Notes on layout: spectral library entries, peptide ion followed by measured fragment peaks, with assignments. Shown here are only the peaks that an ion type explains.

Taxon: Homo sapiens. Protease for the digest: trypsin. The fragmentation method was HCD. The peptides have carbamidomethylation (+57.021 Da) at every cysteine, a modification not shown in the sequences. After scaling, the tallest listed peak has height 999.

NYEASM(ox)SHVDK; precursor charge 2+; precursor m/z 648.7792
m/z: 102.054; rel_int: 85; id: imm E | m/z: 110.071; rel_int: 17; id: imm H |
m/z: 129.101; rel_int: 46; id: y_1-H2O | m/z: 130.086; rel_int: 25; id: y_1-NH3 |
m/z: 136.075; rel_int: 241; id: imm Y | m/z: 147.112; rel_int: 68; id: y_1 |
m/z: 250.118; rel_int: 999; id: a_2 | m/z: 261.085; rel_int: 49; id: b_2-NH3 |
m/z: 262.139; rel_int: 110; id: y_2 | m/z: 265.117; rel_int: 38; id: int. YE-CO |
m/z: 278.112; rel_int: 384; id: b_2 | m/z: 293.112; rel_int: 58; id: int. YE |
m/z: 361.207; rel_int: 57; id: y_3 | m/z: 390.126; rel_int: 29; id: b_3-NH3 |
m/z: 407.155; rel_int: 238; id: b_3 | m/z: 498.269; rel_int: 56; id: y_4 |
m/z: 501.220; rel_int: 83; id: y_9-H2O²⁺ | m/z: 510.221; rel_int: 37; id: y_9²⁺ |
m/z: 585.297; rel_int: 57; id: y_5 | m/z: 591.755; rel_int: 98; id: y_10²⁺ |
m/z: 640.260; rel_int: 79; id: prec-NH3²⁺ | m/z: 732.325; rel_int: 55; id: y_6 |
m/z: 755.369; rel_int: 81; id: y_7-CH4SO | m/z: 819.362; rel_int: 258; id: y_7 |
m/z: 826.402; rel_int: 168; id: y_8-CH4SO | m/z: 872.391; rel_int: 33; id: y_8-H2O |
m/z: 890.401; rel_int: 488; id: y_8 | m/z: 955.443; rel_int: 218; id: y_9-CH4SO |
m/z: 1001.433; rel_int: 93; id: y_9-H2O | m/z: 1019.443; rel_int: 544; id: y_9
Estimated probability: 99%

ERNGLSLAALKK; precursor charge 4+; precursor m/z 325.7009
m/z: 102.056; rel_int: 49; id: a_1 | m/z: 112.088; rel_int: 21; id: imm R-NH3 |
m/z: 129.103; rel_int: 560; id: y_1-H2O | m/z: 130.087; rel_int: 63; id: y_1-NH3 |
m/z: 147.113; rel_int: 100; id: y_1 | m/z: 157.134; rel_int: 52; id: int. LA-CO |
m/z: 173.129; rel_int: 999; id: int. LS-CO | m/z: 185.129; rel_int: 45; id: int. LA |
m/z: 201.124; rel_int: 234; id: int. LS | m/z: 220.108; rel_int: 63; id: b_4-H2O²⁺ |
m/z: 229.113; rel_int: 19; id: b_4²⁺ | m/z: 242.187; rel_int: 103; id: int. LK |
m/z: 256.167; rel_int: 48; id: int. LAA | m/z: 257.197; rel_int: 32; id: y_2-H2O |
m/z: 258.183; rel_int: 20; id: y_2-NH3 | m/z: 265.687; rel_int: 78; id: y_5²⁺ |
m/z: 268.141; rel_int: 74; id: b_2-H2O | m/z: 269.123; rel_int: 47; id: b_2-NH3 |
m/z: 275.209; rel_int: 161; id: y_2 | m/z: 286.152; rel_int: 41; id: b_2 |
m/z: 320.167; rel_int: 19; id: b_6-H2O²⁺ | m/z: 322.230; rel_int: 57; id: y_6²⁺ |
m/z: 343.199; rel_int: 22; id: int. SLAA | m/z: 365.746; rel_int: 146; id: y_7²⁺ |
m/z: 382.184; rel_int: 109; id: b_3-H2O | m/z: 388.293; rel_int: 85; id: y_3 |
m/z: 400.197; rel_int: 58; id: b_3 | m/z: 429.221; rel_int: 83; id: a_4 |
m/z: 439.207; rel_int: 366; id: b_4-H2O | m/z: 457.217; rel_int: 288; id: b_4 |
m/z: 459.331; rel_int: 178; id: y_4 | m/z: 530.368; rel_int: 492; id: y_5 |
m/z: 553.277; rel_int: 23; id: b_5-NH3 | m/z: 639.321; rel_int: 21; id: b_6-H2O |
m/z: 643.451; rel_int: 29; id: y_6
Estimated probability: 99%

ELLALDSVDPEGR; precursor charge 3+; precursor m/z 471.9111
m/z: 102.055; rel_int: 154; id: a_1 | m/z: 157.133; rel_int: 83; id: int. LA-CO |
m/z: 158.092; rel_int: 59; id: y_1-NH3 | m/z: 159.112; rel_int: 54; id: int. SV-CO |
m/z: 175.119; rel_int: 283; id: y_1 | m/z: 185.129; rel_int: 81; id: int. LA |
m/z: 187.107; rel_int: 155; id: int. SV | m/z: 199.107; rel_int: 61; id: int. PE-CO |
m/z: 201.123; rel_int: 85; id: int. LD-CO | m/z: 203.065; rel_int: 26; id: int. DS |
m/z: 215.102; rel_int: 87; id: int. VD | m/z: 215.138; rel_int: 135; id: a_2 |
m/z: 225.122; rel_int: 63; id: b_2-H2O | m/z: 227.101; rel_int: 73; id: int. PE |
m/z: 229.118; rel_int: 51; id: int. LD | m/z: 229.621; rel_int: 268; id: y_4²⁺ |
m/z: 232.140; rel_int: 238; id: y_2 | m/z: 243.133; rel_int: 120; id: b_2 |
m/z: 284.124; rel_int: 43; id: int. PEG | m/z: 300.155; rel_int: 24; id: int. ALD |
m/z: 316.150; rel_int: 41; id: int. LDS | m/z: 338.206; rel_int: 193; id: b_3-H2O |
m/z: 356.218; rel_int: 91; id: b_3 | m/z: 361.182; rel_int: 110; id: y_3 |
m/z: 409.245; rel_int: 118; id: b_4-H2O | m/z: 413.237; rel_int: 24; id: int. LALD |
m/z: 427.254; rel_int: 64; id: b_4 | m/z: 458.234; rel_int: 999; id: y_4 |
m/z: 540.334; rel_int: 33; id: b_5 | m/z: 573.260; rel_int: 234; id: y_5
Estimated probability: 99%

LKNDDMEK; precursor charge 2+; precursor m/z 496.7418
m/z: 102.056; rel_int: 33; id: imm E | m/z: 104.054; rel_int: 19; id: imm M |
m/z: 129.103; rel_int: 999; id: y_1-H2O | m/z: 130.087; rel_int: 107; id: y_1-NH3 |
m/z: 147.113; rel_int: 198; id: y_1 | m/z: 225.161; rel_int: 26; id: b_2-NH3 |
m/z: 242.187; rel_int: 60; id: b_2 | m/z: 258.146; rel_int: 83; id: y_2-H2O |
m/z: 276.156; rel_int: 62; id: y_2 | m/z: 345.106; rel_int: 59; id: int. NDD |
m/z: 407.198; rel_int: 51; id: y_3 | m/z: 431.686; rel_int: 48; id: y_7-NH3²⁺ |
m/z: 440.199; rel_int: 191; id: y_7²⁺ | m/z: 476.147; rel_int: 18; id: int. NDDM |
m/z: 488.228; rel_int: 19; id: prec-NH3²⁺ | m/z: 522.222; rel_int: 40; id: y_4 |
m/z: 586.287; rel_int: 19; id: b_5 | m/z: 637.250; rel_int: 43; id: y_5 |
m/z: 733.285; rel_int: 20; id: y_6-H2O | m/z: 734.268; rel_int: 31; id: y_6-NH3 |
m/z: 751.294; rel_int: 342; id: y_6 | m/z: 879.389; rel_int: 77; id: y_7
Estimated probability: 99%

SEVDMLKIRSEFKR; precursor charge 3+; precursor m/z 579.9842
m/z: 102.055; rel_int: 124; id: imm E | m/z: 104.053; rel_int: 176; id: imm M |
m/z: 120.081; rel_int: 166; id: imm F | m/z: 175.119; rel_int: 415; id: y_1 |
m/z: 187.108; rel_int: 64; id: int. VD-CO | m/z: 189.087; rel_int: 681; id: a_2 |
m/z: 201.123; rel_int: 157; id: int. EV-CO | m/z: 215.103; rel_int: 132; id: int. VD |
m/z: 217.082; rel_int: 734; id: b_2 | m/z: 229.119; rel_int: 52; id: int. EV |
m/z: 468.280; rel_int: 101; id: y_7²⁺ | m/z: 507.955; rel_int: 86; id: y_12³⁺ |
m/z: 532.323; rel_int: 175; id: y_8²⁺ | m/z: 588.863; rel_int: 192; id: y_9²⁺ |
m/z: 654.384; rel_int: 667; id: y_10²⁺ | m/z: 666.360; rel_int: 29; id: y_5 |
m/z: 702.890; rel_int: 30; id: y_11-H2O²⁺ | m/z: 703.387; rel_int: 132; id: y_11-NH3²⁺ |
m/z: 711.898; rel_int: 999; id: y_11²⁺ | m/z: 761.433; rel_int: 940; id: y_12²⁺ |
m/z: 825.956; rel_int: 72; id: y_13²⁺
Estimated probability: 99%

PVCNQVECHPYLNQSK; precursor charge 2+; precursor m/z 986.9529
m/z: 169.133; rel_int: 544; id: a_2 | m/z: 197.130; rel_int: 287; id: b_2 |
m/z: 234.147; rel_int: 174; id: y_2 | m/z: 344.196; rel_int: 82; id: y_3-H2O |
m/z: 357.161; rel_int: 322; id: b_3 | m/z: 403.143; rel_int: 173; id: int. CNQ |
m/z: 471.209; rel_int: 151; id: b_4 | m/z: 476.243; rel_int: 309; id: y_4 |
m/z: 589.342; rel_int: 186; id: y_5 | m/z: 599.274; rel_int: 291; id: b_5 |
m/z: 681.306; rel_int: 125; id: b_6-NH3 | m/z: 698.346; rel_int: 219; id: b_6 |
m/z: 752.412; rel_int: 221; id: y_6 | m/z: 827.379; rel_int: 111; id: b_7 |
m/z: 832.436; rel_int: 148; id: y_7-NH3 | m/z: 849.449; rel_int: 999; id: y_7 |
m/z: 1124.464; rel_int: 513; id: b_9 | m/z: 1275.574; rel_int: 588; id: y_10
Estimated probability: 99%